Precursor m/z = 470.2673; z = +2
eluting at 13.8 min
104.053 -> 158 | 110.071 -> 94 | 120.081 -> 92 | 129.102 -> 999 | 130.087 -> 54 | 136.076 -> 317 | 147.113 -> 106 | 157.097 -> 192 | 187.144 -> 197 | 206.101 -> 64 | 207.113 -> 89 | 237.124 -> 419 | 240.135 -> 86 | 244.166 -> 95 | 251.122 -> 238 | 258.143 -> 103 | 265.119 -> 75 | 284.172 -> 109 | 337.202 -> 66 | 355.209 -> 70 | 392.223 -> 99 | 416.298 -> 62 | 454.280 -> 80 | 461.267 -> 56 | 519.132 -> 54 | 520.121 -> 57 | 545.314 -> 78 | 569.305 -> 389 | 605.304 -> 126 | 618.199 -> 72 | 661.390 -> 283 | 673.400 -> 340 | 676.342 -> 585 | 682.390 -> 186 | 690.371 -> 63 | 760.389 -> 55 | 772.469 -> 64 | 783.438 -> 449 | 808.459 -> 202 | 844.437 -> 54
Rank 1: GVTIDVAHK (near certain, 99%)
PTMs: none; Elemental formula: C41H70N12O13; Precursor mass error: +1.6 ppm; Bond coverage: 7 of 8; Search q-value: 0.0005; Protein: Elongation factor 1-alpha (tuf, Q6LXI1); Taxon: Methanococcus maripaludis; Measured neutral mass: 938.520 Da; Stretches of unproven order: G1-V2
Peak assignments: 110.071 [imm H] | 129.102 [a2] | 130.087 [y1-NH3] | 147.113 [y1] | 157.097 [b2] | 240.135 [b3-H2O] | 258.143 [b3] | 284.172 [y2] | 355.209 [y3] | 392.223 [y7++] | 454.280 [y4] | 461.267 [p-H2O++] | 569.305 [y5] | 682.390 [y6] | 783.438 [y7]

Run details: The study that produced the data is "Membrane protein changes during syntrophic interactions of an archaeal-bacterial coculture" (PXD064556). Species listed for the study: Nitratidesulfovibrio vulgaris str. Hildenborough and Methanococcus maripaludis S2. The sample: treatment: monoculture; material: whole cells; medium: CCMA medium, anaerobic, 37 °C; time: stationary phase. Peptides were produced with trypsin as the protease. Instrument and fragmentation method: Orbitrap Exploris 480, HCD.